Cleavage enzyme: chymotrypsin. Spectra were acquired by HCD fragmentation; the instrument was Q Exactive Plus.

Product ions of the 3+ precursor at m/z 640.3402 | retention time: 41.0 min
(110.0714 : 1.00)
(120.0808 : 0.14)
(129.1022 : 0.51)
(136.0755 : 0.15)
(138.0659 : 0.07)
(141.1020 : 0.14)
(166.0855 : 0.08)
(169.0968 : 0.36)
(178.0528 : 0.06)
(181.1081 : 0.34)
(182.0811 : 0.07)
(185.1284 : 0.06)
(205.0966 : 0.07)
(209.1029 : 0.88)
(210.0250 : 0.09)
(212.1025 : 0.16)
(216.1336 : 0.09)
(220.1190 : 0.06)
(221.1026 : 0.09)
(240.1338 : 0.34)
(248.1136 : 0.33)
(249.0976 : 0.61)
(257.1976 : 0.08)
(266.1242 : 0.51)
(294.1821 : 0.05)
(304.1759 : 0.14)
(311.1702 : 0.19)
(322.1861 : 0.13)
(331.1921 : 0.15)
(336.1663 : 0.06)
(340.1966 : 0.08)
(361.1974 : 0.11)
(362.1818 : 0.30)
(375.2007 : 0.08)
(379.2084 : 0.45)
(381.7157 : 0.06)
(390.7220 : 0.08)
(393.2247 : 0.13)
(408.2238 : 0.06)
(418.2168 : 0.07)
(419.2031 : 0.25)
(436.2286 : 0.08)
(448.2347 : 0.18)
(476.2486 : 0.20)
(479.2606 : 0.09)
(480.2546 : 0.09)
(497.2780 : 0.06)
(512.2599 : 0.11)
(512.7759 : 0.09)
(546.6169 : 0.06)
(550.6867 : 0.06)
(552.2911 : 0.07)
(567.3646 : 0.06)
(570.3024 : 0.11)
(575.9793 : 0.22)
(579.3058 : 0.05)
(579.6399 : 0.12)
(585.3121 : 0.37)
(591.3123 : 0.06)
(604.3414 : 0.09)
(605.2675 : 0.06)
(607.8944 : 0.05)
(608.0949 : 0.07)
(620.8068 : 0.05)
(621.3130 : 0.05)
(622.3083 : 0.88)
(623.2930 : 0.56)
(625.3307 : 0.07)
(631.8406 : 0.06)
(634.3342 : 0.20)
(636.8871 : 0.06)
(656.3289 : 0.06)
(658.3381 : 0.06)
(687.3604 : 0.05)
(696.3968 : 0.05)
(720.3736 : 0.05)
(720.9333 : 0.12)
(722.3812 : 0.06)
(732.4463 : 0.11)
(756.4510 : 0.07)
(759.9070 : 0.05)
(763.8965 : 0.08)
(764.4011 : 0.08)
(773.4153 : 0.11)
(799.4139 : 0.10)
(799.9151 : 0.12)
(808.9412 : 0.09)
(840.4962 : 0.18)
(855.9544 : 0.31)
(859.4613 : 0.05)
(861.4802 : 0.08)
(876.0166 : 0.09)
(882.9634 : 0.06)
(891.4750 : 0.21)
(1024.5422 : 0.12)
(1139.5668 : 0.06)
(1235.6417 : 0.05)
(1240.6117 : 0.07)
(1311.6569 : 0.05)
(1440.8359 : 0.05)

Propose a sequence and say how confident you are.
HALASKATDYEKKPNVF (firm)

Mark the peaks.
{"immonium H": 110.0714, "b2+": 209.1029, "a2+": 181.1081, "y15++": 855.9544, "y16++": 891.4750, "y4+": 476.2486, "precursor-H2O+++": 634.3342, "PNV internal": 311.1702, "b9++": 448.2347, "immonium Y": 136.0755, "b7-H2O++": 331.1921, "b3-H2O+": 304.1759, "immonium F": 120.0808, "b3+": 322.1861, "b4+": 393.2247, "y14++ 13C": 799.9151, "y8+": 1024.5422, "y6+": 732.4463, "y14++": 799.4139, "b5+": 480.2546, "y5+": 604.3414, "y8++": 512.7759, "b8++": 390.7220, "y1+": 166.0855, "b7++": 340.1966, "y13++ 13C": 764.4011, "y7+": 861.4802, "y13++": 763.8965, "y10+": 1240.6117, "y9+": 1139.5668, "b13++": 722.3812, "y11++": 656.3289, "b12++": 658.3381, "y16-NH3++": 882.9634, "b8-H2O++": 381.7157, "y10++ 13C": 621.3130, "y10++": 620.8068, "y11+": 1311.6569, "y12++": 720.3736}

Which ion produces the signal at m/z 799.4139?
The identity of the m/z 799.4139 peak is y14++: the last 14 residues (ASKATDYEKKPNVF), charge 2+.

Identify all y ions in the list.
y1, y4, y5, y6, y7, y8, y9, y10, y11, y12, y13, y14, y15 and y16.

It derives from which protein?
PH and SEC7 domain-containing protein 3 (PSD3, Q9NYI0), residues 850 to 866.